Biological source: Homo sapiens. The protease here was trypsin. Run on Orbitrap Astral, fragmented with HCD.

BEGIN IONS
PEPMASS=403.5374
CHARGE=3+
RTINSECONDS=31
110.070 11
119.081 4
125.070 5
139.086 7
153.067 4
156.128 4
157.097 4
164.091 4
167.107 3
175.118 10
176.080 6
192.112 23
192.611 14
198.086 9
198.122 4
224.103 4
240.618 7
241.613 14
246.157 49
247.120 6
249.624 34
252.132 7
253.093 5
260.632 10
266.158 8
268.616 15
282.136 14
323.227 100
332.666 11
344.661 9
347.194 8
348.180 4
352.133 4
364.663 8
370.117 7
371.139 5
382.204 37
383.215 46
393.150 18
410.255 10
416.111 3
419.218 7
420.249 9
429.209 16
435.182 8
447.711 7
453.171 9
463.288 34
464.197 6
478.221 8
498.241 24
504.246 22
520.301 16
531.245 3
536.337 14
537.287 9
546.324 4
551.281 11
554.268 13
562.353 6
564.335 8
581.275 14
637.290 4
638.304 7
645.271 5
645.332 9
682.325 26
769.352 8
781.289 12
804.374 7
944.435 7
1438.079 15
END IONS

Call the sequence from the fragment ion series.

The precursor appears at m/z 403.5374 with charge 3+; its neutral mass is 1207.590 Da.

y ions: C-terminus first, starting mass water plus a proton (19.018):
y1 175.118: +156.100 = R
y2 246.157: +71.039 = A
y3 383.215: +137.058 = H
y4 498.241: +115.026 = D
y5 645.271: +147.030 = M(+15.99)
Step from the last y ion to MH+: 563.33 = unidentified residues

b series, reading in from the N-terminus, initial value a proton (1.007):
b2 463.288: +462.281 = maybe A + S, or G + T, after taking off the terminal +304.21; order not shown
b3 564.335: +101.047 = T

Partial sequence: <462.281>TM[Oxidation]DHAR.

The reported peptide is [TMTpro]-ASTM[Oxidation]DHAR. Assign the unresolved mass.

[TMTpro]-AS accounts for the 462.281 gap (calc. 462.276).
The peptide's calculated mass is 1207.594 Da.

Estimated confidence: confident, 99%
Ions assigned: 110.070 = immonium H; 175.118 = y(1); 192.112 = y(3)++; 240.618 = y(4)-H2O++; 246.157 = y(2); 249.624 = y(4)++; 364.663 = y(6)-H2O++; 382.204 = prec-CH4SO+++; 383.215 = y(3); 463.288 = b(2); 498.241 = y(4); 536.337 = a(3); 546.324 = b(3)-H2O; 564.335 = b(3); 581.275 = y(5)-CH4SO; 645.271 = y(5); 682.325 = y(6)-CH4SO